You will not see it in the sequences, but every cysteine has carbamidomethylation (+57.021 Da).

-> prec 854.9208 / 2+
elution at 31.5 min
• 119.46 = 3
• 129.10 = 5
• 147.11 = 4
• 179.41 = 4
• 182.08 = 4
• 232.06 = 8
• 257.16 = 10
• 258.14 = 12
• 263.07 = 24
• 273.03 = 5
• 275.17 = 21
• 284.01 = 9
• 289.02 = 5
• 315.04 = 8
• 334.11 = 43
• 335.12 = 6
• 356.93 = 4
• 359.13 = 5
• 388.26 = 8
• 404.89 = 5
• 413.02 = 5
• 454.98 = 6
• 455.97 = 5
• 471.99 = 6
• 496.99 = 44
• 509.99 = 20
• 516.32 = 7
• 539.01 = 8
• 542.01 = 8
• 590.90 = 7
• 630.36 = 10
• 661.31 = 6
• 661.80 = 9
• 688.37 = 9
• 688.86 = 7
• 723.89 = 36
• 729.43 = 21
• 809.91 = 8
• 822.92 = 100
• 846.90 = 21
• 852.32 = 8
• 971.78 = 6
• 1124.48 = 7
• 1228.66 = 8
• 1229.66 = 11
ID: M[Oxidation]DAFNQEKVNQIQK (confidence 0.99)
Modified residues: oxidation on M1; Chemical formula: C72H117N21O25S; Precursor error: +1.2 ppm; Intensity explained: 59%; Source protein: Bridging integrator 3 (BIN3, Q9NQY0); Organism: Homo sapiens; Order taken from the database: M1-D2, N5-E7
What each peak is: y(1)-H2O at 129.10 | y(1) at 147.11 | y(2)-H2O at 257.16 | y(2)-NH3 at 258.14 | b(2) at 263.07 | y(2) at 275.17 | b(3) at 334.11 | y(3) at 388.26 | y(4) at 516.32 | y(5) at 630.36 | b(11)^2+ at 661.31 | y(11)^2+ at 688.37 | y(12)^2+ at 723.89 | y(6) at 729.43 | precursor-CH4SO^2+ at 822.92 | b(7) at 852.32 | y(10) at 1228.66 | y(10) 13C at 1229.66

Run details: This sample is of Homo sapiens origin. enzyme=trypsin. Fragmentation = HCD.